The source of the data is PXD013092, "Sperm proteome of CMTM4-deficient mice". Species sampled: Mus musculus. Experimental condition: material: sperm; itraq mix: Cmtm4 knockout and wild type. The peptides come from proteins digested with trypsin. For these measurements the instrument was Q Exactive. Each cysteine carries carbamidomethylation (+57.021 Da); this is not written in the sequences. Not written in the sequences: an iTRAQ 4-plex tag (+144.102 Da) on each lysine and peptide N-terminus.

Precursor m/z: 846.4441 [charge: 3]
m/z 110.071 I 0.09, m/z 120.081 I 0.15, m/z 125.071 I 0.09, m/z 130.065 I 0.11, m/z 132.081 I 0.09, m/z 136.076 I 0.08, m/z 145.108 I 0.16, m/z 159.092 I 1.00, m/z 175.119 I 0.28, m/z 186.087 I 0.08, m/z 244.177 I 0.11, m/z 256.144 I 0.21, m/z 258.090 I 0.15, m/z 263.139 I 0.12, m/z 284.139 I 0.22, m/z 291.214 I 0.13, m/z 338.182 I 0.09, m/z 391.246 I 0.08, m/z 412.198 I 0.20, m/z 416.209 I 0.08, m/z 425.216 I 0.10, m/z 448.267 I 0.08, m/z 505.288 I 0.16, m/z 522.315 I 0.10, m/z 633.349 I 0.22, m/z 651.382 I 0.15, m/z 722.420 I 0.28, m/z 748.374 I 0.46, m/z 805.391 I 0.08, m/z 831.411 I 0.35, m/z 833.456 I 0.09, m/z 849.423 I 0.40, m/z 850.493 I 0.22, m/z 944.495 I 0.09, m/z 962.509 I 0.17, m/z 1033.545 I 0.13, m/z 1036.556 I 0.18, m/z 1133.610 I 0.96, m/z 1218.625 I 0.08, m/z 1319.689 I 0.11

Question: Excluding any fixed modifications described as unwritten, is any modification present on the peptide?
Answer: Modifications to report: none.

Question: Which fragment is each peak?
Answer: 159.092 = Imm-W, 1133.610 = y9+, 748.374 = b6+, 849.423 = b7+, 831.411 = b7-H2O+, 722.420 = y6+, 175.119 = y1+, 284.139 = internal WP, 633.349 = b5+, 256.144 = internal WP-CO, 412.198 = internal QWP, 1036.556 = y8+, 962.509 = b8+, 145.108 = intact tag, 505.288 = b4+, 651.382 = y5+, 120.081 = Imm-F, 1033.545 = b9+, 1319.689 = y10+, 244.177 = b1+, 944.495 = b8-H2O+, 338.182 = y2+, 833.456 = y7-NH3+, 136.076 = Imm-Y, 391.246 = b2+, 448.267 = b3+, 1218.625 = b11+, 186.087 = internal GQ

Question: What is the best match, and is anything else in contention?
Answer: {"VFGGQDTLAGQWPWQASLLYR": "90%"}

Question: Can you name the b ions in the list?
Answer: b1, b2, b3, b4, b5, b6, b7, b8, b9 and b11.